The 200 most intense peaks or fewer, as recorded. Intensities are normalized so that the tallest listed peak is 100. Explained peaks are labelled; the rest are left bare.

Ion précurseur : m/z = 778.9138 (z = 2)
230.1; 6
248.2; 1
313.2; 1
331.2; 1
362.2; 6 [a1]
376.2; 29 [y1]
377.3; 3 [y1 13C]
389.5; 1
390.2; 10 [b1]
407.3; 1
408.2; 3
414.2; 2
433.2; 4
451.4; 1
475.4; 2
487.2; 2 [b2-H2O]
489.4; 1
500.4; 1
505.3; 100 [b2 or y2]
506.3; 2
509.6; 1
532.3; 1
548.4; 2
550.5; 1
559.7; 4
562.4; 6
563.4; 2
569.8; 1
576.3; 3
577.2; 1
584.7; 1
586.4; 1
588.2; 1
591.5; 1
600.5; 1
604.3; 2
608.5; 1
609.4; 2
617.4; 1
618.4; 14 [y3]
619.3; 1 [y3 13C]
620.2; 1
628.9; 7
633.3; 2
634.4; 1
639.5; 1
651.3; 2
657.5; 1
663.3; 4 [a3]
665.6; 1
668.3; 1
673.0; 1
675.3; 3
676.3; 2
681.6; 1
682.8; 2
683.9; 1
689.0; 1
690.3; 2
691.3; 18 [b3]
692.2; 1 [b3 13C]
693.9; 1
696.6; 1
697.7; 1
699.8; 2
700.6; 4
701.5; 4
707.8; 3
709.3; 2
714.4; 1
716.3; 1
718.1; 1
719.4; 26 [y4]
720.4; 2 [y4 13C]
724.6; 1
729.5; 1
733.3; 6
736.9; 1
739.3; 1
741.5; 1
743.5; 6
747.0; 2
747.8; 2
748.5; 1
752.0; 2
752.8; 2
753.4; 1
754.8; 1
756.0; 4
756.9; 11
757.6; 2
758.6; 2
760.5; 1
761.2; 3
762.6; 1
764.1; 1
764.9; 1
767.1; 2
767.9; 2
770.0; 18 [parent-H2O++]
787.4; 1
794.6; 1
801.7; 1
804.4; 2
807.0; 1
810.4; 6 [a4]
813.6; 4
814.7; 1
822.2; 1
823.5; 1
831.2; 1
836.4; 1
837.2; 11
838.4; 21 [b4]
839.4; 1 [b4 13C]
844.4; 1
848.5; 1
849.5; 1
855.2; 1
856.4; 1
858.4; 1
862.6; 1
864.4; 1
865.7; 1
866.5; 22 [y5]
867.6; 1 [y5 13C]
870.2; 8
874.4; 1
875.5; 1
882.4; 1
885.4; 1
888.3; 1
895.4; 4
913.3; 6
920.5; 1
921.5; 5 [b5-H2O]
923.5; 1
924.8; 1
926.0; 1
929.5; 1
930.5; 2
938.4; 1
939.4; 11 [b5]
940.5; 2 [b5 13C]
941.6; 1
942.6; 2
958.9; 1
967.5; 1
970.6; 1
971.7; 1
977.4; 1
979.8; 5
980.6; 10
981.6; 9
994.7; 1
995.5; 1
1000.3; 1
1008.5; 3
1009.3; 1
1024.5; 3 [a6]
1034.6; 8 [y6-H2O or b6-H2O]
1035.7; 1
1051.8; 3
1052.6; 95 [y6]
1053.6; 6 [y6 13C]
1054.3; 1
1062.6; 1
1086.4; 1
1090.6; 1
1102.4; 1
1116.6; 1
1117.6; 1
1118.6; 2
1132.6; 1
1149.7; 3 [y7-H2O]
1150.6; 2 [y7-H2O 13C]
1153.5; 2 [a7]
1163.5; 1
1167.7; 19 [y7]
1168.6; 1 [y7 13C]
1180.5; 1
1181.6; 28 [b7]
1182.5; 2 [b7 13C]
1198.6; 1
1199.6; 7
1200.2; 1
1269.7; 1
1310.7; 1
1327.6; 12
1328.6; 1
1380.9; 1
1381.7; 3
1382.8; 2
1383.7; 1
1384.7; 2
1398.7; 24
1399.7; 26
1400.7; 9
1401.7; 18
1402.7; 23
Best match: (tmt)-C(cam)DWFTLEK(tmt)
Match confidence: near certain
Modifications: a TMT 6/10/11-plex tag on the N-terminus, carbamidomethylation on C1 and a TMT 6/10/11-plex tag on K8; Monoisotopic mass: 1555.8110 Da; Error: +1.3 ppm; Share of listed intensity explained: 53%; Backbone bonds with an ion: 6 of 7; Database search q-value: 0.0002; Protein match: Inositol 1,4,5-triphosphate receptor associated 2 (IRAG2, Q12912); Taxon: Homo sapiens; Measured neutral mass: 1555.813 Da; Order not shown by the fragments: L6-E7

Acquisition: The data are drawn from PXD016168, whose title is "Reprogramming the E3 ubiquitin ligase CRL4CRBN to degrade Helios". The biological source of the sample is Homo sapiens. The sample: run type: fraction series; strain: Jurkat; material: cells; health: T-cell acute lymphoblastic leukemia cell line; time: 4 hours; tmt channels: vehicle (DMSO) x3, ALV1 1 µM, ALV2 1 µM; fraction: 7. The proteins had been digested by trypsin. For these measurements the instrument was Orbitrap Fusion Lumos and fragmentation was done by CID. MS2 resolution: low (0.5 m/z tolerance).